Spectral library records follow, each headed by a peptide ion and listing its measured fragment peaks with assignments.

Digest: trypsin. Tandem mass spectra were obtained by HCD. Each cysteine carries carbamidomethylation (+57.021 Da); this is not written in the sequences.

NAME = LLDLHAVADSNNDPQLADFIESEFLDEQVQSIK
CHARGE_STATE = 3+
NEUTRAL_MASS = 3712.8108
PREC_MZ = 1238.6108
mz:258.108 ab:161 / mz:260.198 ab:183 (y2)
mz:261.160 ab:268 / mz:263.102 ab:226
mz:277.117 ab:205 / mz:290.164 ab:138
mz:297.156 ab:227 (int(VQS-H2O)) / mz:300.156 ab:170 (int(LAD))
mz:308.172 ab:176 (int(HAV)) / mz:315.166 ab:188 (int(VQS))
mz:316.126 ab:164 (int(SNN)) / mz:322.187 ab:225 (int(LHA))
mz:328.114 ab:269 / mz:334.140 ab:284 (int(ADF))
mz:339.166 ab:331 / mz:339.203 ab:495 (int(PQL))
mz:340.160 ab:173 / mz:341.146 ab:229 (int(DPQ))
mz:342.201 ab:576 (b3) / mz:344.121 ab:147 (int(NND))
mz:347.230 ab:531 (y3) / mz:364.149 ab:346 (int(SEF))
mz:366.178 ab:284 (int(DLH)) / mz:373.137 ab:551 (int(DEQ))
mz:376.186 ab:304 (int(DFI)) / mz:437.214 ab:297 (int(DLHA))
mz:455.290 ab:157 (b4) / mz:457.274 ab:295 (y4-H2O)
mz:458.261 ab:402 (y4-NH3) / mz:472.207 ab:291 (int(DEQV))
mz:475.181 ab:175 / mz:475.287 ab:560 (y4)
mz:480.257 ab:557 / mz:487.229 ab:167
mz:507.255 ab:173 / mz:525.267 ab:335 (int(PQLAD))
mz:550.300 ab:343 / mz:564.351 ab:315 (a5)
mz:574.355 ab:451 (y5) / mz:588.272 ab:194
mz:592.345 ab:402 (b5) / mz:635.391 ab:405 (a6)
mz:649.360 ab:205 / mz:663.382 ab:999 (b6)
mz:762.451 ab:545 (b7) / mz:809.371 ab:165
mz:831.456 ab:371 (y7) / mz:833.494 ab:242 (b8)
mz:924.393 ab:187 / mz:946.494 ab:319 (y8)
mz:948.513 ab:336 (b9) / mz:1060.582 ab:249
mz:1112.564 ab:152 / mz:1153.496 ab:164
mz:1206.608 ab:200 / mz:1362.651 ab:187
mz:1378.648 ab:681 (b13) / mz:1412.698 ab:180
mz:1422.708 ab:272 (y12) / mz:1553.739 ab:169
mz:1603.769 ab:176 (b15) / mz:2747.748 ab:185
mz:2781.794 ab:180 / mz:3168.830 ab:282
ID confidence: confident

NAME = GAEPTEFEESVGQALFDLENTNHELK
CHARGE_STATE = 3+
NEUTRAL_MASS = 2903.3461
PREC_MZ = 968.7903
mz:199.108 ab:524 / mz:200.067 ab:315
mz:200.139 ab:129 / mz:201.124 ab:239
mz:209.092 ab:226 / mz:212.103 ab:140
mz:213.087 ab:198 / mz:215.139 ab:179
mz:216.098 ab:130 / mz:226.118 ab:209 (int(SVG-H2O))
mz:227.102 ab:275 / mz:229.117 ab:163
mz:231.095 ab:344 / mz:233.092 ab:291
mz:233.128 ab:438 / mz:241.081 ab:153
mz:243.132 ab:125 / mz:244.093 ab:124
mz:244.129 ab:160 (int(SVG)) / mz:249.123 ab:270
mz:250.119 ab:945 / mz:257.124 ab:413 (int(GQA))
mz:258.107 ab:250 (b3) / mz:259.092 ab:151
mz:260.197 ab:252 (y2) / mz:261.087 ab:992
mz:261.123 ab:371 / mz:261.156 ab:399
mz:267.108 ab:213 / mz:277.118 ab:491
mz:278.114 ab:999 / mz:285.156 ab:167 (int(VGQ))
mz:292.128 ab:129 / mz:298.139 ab:197 (int(AEP))
mz:300.155 ab:123 / mz:310.139 ab:809 (int(EPT-H2O))
mz:312.155 ab:115 / mz:328.114 ab:180
mz:328.150 ab:619 (int(EPT)) / mz:348.122 ab:119
mz:348.155 ab:147 / mz:357.176 ab:123 (int(LEN))
mz:365.146 ab:203 / mz:371.232 ab:193 (y3-H2O)
mz:372.188 ab:132 (int(SVGQ)) / mz:376.187 ab:175 (int(LFD))
mz:378.166 ab:117 (int(TEF)) / mz:388.151 ab:190 (int(EFE-H2O))
mz:389.240 ab:168 (y3) / mz:406.160 ab:319 (int(EFE))
mz:421.169 ab:114 / mz:424.187 ab:134
mz:427.181 ab:156 / mz:432.221 ab:478
mz:433.217 ab:134 / mz:439.179 ab:216
mz:447.226 ab:226 (int(ALFD)) / mz:475.226 ab:302
mz:526.298 ab:474 (y4) / mz:531.292 ab:160
mz:568.244 ab:114 / mz:586.248 ab:208
mz:588.265 ab:148 / mz:596.237 ab:154
mz:604.260 ab:329 (int(PTEFE)) / mz:632.337 ab:227
mz:640.346 ab:223 (y5) / mz:641.338 ab:134
mz:709.323 ab:140 / mz:715.289 ab:158
mz:733.302 ab:336 (int(PTEFEE)) / mz:741.392 ab:260 (y6)
mz:745.427 ab:172 / mz:802.320 ab:205
mz:820.335 ab:221 / mz:838.388 ab:235
mz:855.433 ab:479 (y7) / mz:860.446 ab:204
mz:878.439 ab:130 / mz:901.393 ab:218
mz:953.392 ab:122 / mz:959.523 ab:195
mz:966.455 ab:124 (y8-H2O) / mz:984.471 ab:460 (y8)
mz:1097.559 ab:469 (y9) / mz:1100.458 ab:159
mz:1175.514 ab:129 / mz:1195.562 ab:268 (y10-NH3)
mz:1196.545 ab:170 / mz:1212.586 ab:686 (y10)
mz:1214.566 ab:260 / mz:1315.674 ab:144
mz:1341.635 ab:143 (y11-H2O) / mz:1342.632 ab:219 (y11-NH3)
mz:1359.655 ab:888 (y11) / mz:1455.726 ab:119
mz:1472.736 ab:419 (y12) / mz:1543.773 ab:374 (y13)
mz:1711.835 ab:169 (y15-NH3) / mz:1728.853 ab:384 (y15)
ID confidence: confident

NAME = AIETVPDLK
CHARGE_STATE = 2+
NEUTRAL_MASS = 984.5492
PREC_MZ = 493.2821
mz:70.066 ab:559 (P immonium) / mz:72.081 ab:135 (V immonium)
mz:74.061 ab:64 (T immonium) / mz:84.045 ab:60 (E-H2O immonium)
mz:84.081 ab:129 (K-NH3 immonium) / mz:86.097 ab:999 (L/I immonium)
mz:87.056 ab:16 / mz:88.040 ab:21 (D immonium)
mz:89.060 ab:12 / mz:96.950 ab:18
mz:101.071 ab:14 / mz:102.055 ab:126 (E immonium)
mz:110.071 ab:73 / mz:112.087 ab:13
mz:115.087 ab:18 / mz:116.071 ab:23
mz:120.081 ab:70 / mz:127.086 ab:35
mz:129.102 ab:194 (y1-H2O) / mz:130.050 ab:15
mz:130.086 ab:46 (y1-NH3) / mz:136.075 ab:39
mz:144.077 ab:13 / mz:147.112 ab:108 (y1)
mz:152.107 ab:16 / mz:155.082 ab:18
mz:156.077 ab:11 / mz:157.133 ab:262 (a2)
mz:158.093 ab:20 / mz:169.133 ab:15
mz:170.117 ab:12 / mz:171.112 ab:93
mz:171.149 ab:14 / mz:173.128 ab:37
mz:175.119 ab:132 / mz:181.097 ab:80
mz:183.113 ab:14 / mz:185.092 ab:21
mz:185.128 ab:62 (b2) / mz:185.165 ab:11
mz:191.117 ab:31 / mz:197.128 ab:45
mz:199.107 ab:99 / mz:199.143 ab:27
mz:201.123 ab:54 / mz:212.103 ab:10
mz:213.087 ab:93 / mz:213.160 ab:11
mz:215.116 ab:12 / mz:215.139 ab:375
mz:216.134 ab:44 / mz:219.112 ab:38
mz:226.155 ab:10 / mz:231.097 ab:18
mz:234.144 ab:123 / mz:242.186 ab:11 (y2-H2O)
mz:243.134 ab:103 / mz:259.140 ab:87
mz:260.197 ab:106 (y2) / mz:270.182 ab:15
mz:276.167 ab:18 / mz:280.165 ab:97 (int(TVP-H2O))
mz:298.175 ab:152 (int(TVP)) / mz:300.191 ab:46
mz:301.189 ab:24 / mz:310.174 ab:11
mz:312.156 ab:20 (int(VPD)) / mz:312.228 ab:13
mz:320.160 ab:11 / mz:326.172 ab:27 (int(PDL))
mz:329.219 ab:14 / mz:347.228 ab:107
mz:358.209 ab:11 / mz:369.249 ab:47
mz:372.235 ab:63 / mz:375.224 ab:12 (y3)
mz:379.237 ab:11 / mz:393.251 ab:10
mz:397.244 ab:120 / mz:406.207 ab:11
mz:413.277 ab:10 / mz:446.296 ab:79
mz:454.265 ab:12 (y4-H2O) / mz:459.235 ab:14
mz:472.276 ab:109 (y4) / mz:477.246 ab:11
mz:482.333 ab:16 / mz:510.327 ab:17
mz:545.365 ab:68 / mz:628.402 ab:12
mz:646.412 ab:86 / mz:656.396 ab:15
mz:672.393 ab:11 (y6) / mz:743.465 ab:90
mz:801.429 ab:13 (y7)
ID confidence: probable

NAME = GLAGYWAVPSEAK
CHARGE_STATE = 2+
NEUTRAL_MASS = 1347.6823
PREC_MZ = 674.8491
mz:101.071 ab:434 / mz:102.055 ab:216 (E immonium)
mz:104.017 ab:63 / mz:110.072 ab:666
mz:112.087 ab:65 / mz:115.087 ab:74
mz:120.081 ab:612 / mz:127.087 ab:158
mz:129.066 ab:154 / mz:129.102 ab:407 (y1-H2O)
mz:130.065 ab:269 / mz:130.086 ab:158 (y1-NH3)
mz:132.081 ab:161 / mz:133.061 ab:116
mz:136.076 ab:740 (Y immonium) / mz:143.118 ab:899 (a2)
mz:147.113 ab:270 (y1) / mz:155.081 ab:81
mz:155.117 ab:76 / mz:157.098 ab:95
mz:157.134 ab:999 / mz:158.093 ab:82
mz:159.077 ab:91 / mz:159.092 ab:964 (W immonium)
mz:166.061 ab:172 / mz:167.081 ab:84
mz:167.093 ab:175 / mz:169.133 ab:104
mz:170.060 ab:66 / mz:171.113 ab:701 (b2)
mz:173.128 ab:481 / mz:175.119 ab:351
mz:181.061 ab:70 / mz:183.113 ab:177
mz:185.092 ab:213 / mz:185.128 ab:350
mz:185.164 ab:78 / mz:186.087 ab:92
mz:187.087 ab:80 / mz:193.065 ab:66
mz:193.097 ab:85 / mz:195.089 ab:67
mz:197.128 ab:275 / mz:199.071 ab:68
mz:199.181 ab:74 / mz:200.139 ab:119 (y2-H2O)
mz:201.087 ab:66 / mz:201.123 ab:293 (y2-NH3)
mz:203.067 ab:101 / mz:207.126 ab:205
mz:212.102 ab:70 / mz:215.139 ab:329
mz:216.097 ab:76 / mz:217.082 ab:64
mz:218.150 ab:290 (y2) / mz:225.123 ab:85
mz:226.119 ab:82 / mz:228.134 ab:148
mz:235.119 ab:349 / mz:242.150 ab:301 (b3)
mz:243.133 ab:253 / mz:244.091 ab:161
mz:254.150 ab:65 / mz:258.125 ab:121
mz:261.159 ab:273 / mz:263.138 ab:279
mz:271.177 ab:80 (a4) / mz:284.200 ab:65
mz:288.118 ab:65 (int(SEA)) / mz:289.155 ab:174
mz:292.141 ab:295 / mz:294.145 ab:72
mz:296.124 ab:160 (int(PSE-H2O)) / mz:299.172 ab:90 (b4)
mz:304.162 ab:67 / mz:312.153 ab:102
mz:314.098 ab:76 / mz:314.134 ab:218 (int(PSE))
mz:329.182 ab:115 (y3-H2O) / mz:331.125 ab:171
mz:347.193 ab:76 (y3) / mz:357.175 ab:82
mz:358.146 ab:72 / mz:360.192 ab:121
mz:385.171 ab:270 (int(PSEA)) / mz:407.171 ab:101 (int(GYW))
mz:434.230 ab:138 (y4) / mz:478.203 ab:127
mz:513.270 ab:88 (y5-H2O) / mz:531.277 ab:959 (y5)
mz:575.294 ab:86 / mz:630.346 ab:117 (y6)
mz:672.346 ab:151 / mz:692.375 ab:74
mz:701.385 ab:122 (y7) / mz:792.322 ab:78
mz:860.503 ab:66 / mz:887.463 ab:84 (y8)
mz:1106.578 ab:65 / mz:1107.557 ab:75 (y10)
ID confidence: confident

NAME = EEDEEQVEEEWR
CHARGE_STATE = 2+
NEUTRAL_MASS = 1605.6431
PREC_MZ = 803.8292
mz:116.070 ab:118 / mz:120.081 ab:999
mz:129.066 ab:98 / mz:157.047 ab:47
mz:158.092 ab:85 (y1-NH3) / mz:159.091 ab:146 (W immonium)
mz:165.103 ab:218 / mz:167.092 ab:131
mz:175.119 ab:410 (y1) / mz:177.298 ab:47
mz:181.061 ab:79 / mz:185.055 ab:54
mz:186.088 ab:44 / mz:187.144 ab:82
mz:188.083 ab:48 / mz:195.075 ab:130
mz:195.090 ab:67 / mz:209.055 ab:42
mz:213.086 ab:106 / mz:227.066 ab:67
mz:231.096 ab:84 (a2) / mz:237.096 ab:45
mz:240.097 ab:94 / mz:241.081 ab:283 (b2-H2O)
mz:242.082 ab:82 / mz:245.077 ab:205
mz:259.090 ab:51 (b2) / mz:276.133 ab:144
mz:299.145 ab:45 / mz:308.167 ab:42
mz:310.101 ab:46 / mz:327.144 ab:55
mz:338.098 ab:74 / mz:344.172 ab:85 (y2-NH3)
mz:356.110 ab:140 (b3-H2O) / mz:359.172 ab:97
mz:361.198 ab:161 (y2) / mz:363.057 ab:42
mz:369.141 ab:39 / mz:374.118 ab:91 (b3)
mz:377.180 ab:46 / mz:383.155 ab:41
mz:482.285 ab:183 / mz:490.242 ab:46 (y3)
mz:517.174 ab:50 / mz:532.251 ab:43
mz:580.275 ab:52 / mz:619.283 ab:58 (y4)
mz:748.329 ab:53 (y5) / mz:833.378 ab:67
mz:1659.568 ab:58
ID confidence: confident

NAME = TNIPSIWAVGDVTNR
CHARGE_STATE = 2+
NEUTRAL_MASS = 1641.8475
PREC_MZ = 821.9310
mz:113.034 ab:53 / mz:115.086 ab:33
mz:116.070 ab:43 / mz:120.081 ab:206
mz:127.086 ab:76 / mz:129.066 ab:120
mz:129.102 ab:136 (int(VG-CO)) / mz:130.065 ab:25
mz:130.086 ab:38 / mz:136.076 ab:149
mz:138.054 ab:30 / mz:141.102 ab:38
mz:143.117 ab:57 (int(AV-CO)) / mz:147.112 ab:60
mz:155.118 ab:27 / mz:157.097 ab:58 (int(VG))
mz:157.132 ab:23 / mz:158.092 ab:51 (y1-NH3)
mz:159.091 ab:82 (W immonium) / mz:167.081 ab:183 (int(PS-H2O))
mz:169.097 ab:40 / mz:169.133 ab:103
mz:171.076 ab:72 / mz:171.112 ab:45 (int(AV))
mz:172.071 ab:86 / mz:173.128 ab:34 (int(SI-CO))
mz:175.119 ab:216 (y1) / mz:181.060 ab:69
mz:183.113 ab:29 (int(SI-H2O)) / mz:183.149 ab:53 (int(IP-CO))
mz:185.092 ab:160 (int(PS)) / mz:185.164 ab:55
mz:186.123 ab:23 / mz:187.107 ab:31
mz:187.144 ab:29 / mz:188.103 ab:62 (a2)
mz:196.144 ab:37 / mz:197.128 ab:74
mz:198.087 ab:39 (b2-H2O) / mz:199.072 ab:86 (b2-NH3)
mz:199.180 ab:47 / mz:200.139 ab:51 (int(NI-CO))
mz:201.086 ab:23 / mz:201.123 ab:64 (int(SI))
mz:205.096 ab:47 / mz:211.143 ab:44 (int(IP))
mz:212.104 ab:41 / mz:213.088 ab:24
mz:213.160 ab:30 / mz:215.138 ab:33
mz:216.098 ab:999 (b2) / mz:217.082 ab:31
mz:224.103 ab:30 / mz:226.118 ab:32
mz:228.135 ab:25 (int(NI)) / mz:233.164 ab:31
mz:244.166 ab:30 / mz:245.075 ab:28
mz:252.171 ab:23 / mz:254.150 ab:52
mz:258.124 ab:45 (int(WA)) / mz:261.159 ab:35
mz:269.125 ab:23 / mz:270.181 ab:29
mz:272.133 ab:41 (y2-NH3) / mz:280.165 ab:140 (int(IPS-H2O))
mz:284.124 ab:26 / mz:284.161 ab:27
mz:288.203 ab:60 / mz:295.141 ab:25
mz:298.145 ab:24 / mz:298.174 ab:83 (int(IPS))
mz:311.173 ab:26 (b3-H2O) / mz:313.150 ab:28
mz:329.182 ab:32 (b3) / mz:333.226 ab:39
mz:343.165 ab:24 / mz:351.240 ab:29
mz:364.235 ab:33 / mz:373.181 ab:47 (y3-NH3)
mz:390.209 ab:46 (y3) / mz:458.236 ab:27 (int(SIWA))
mz:489.278 ab:255 (y4) / mz:537.285 ab:24
mz:555.298 ab:47 / mz:612.383 ab:49
mz:654.366 ab:24 / mz:661.330 ab:116 (y6)
mz:760.394 ab:138 (y7) / mz:831.428 ab:170 (y8)
mz:953.475 ab:40 / mz:1017.511 ab:283 (y9)
mz:1130.587 ab:32 (y10) / mz:1160.603 ab:28
mz:1201.616 ab:90 / mz:1212.543 ab:42
mz:1217.634 ab:78 (y11) / mz:1297.675 ab:28
mz:1314.679 ab:356 (y12) / mz:1316.703 ab:56
ID confidence: confident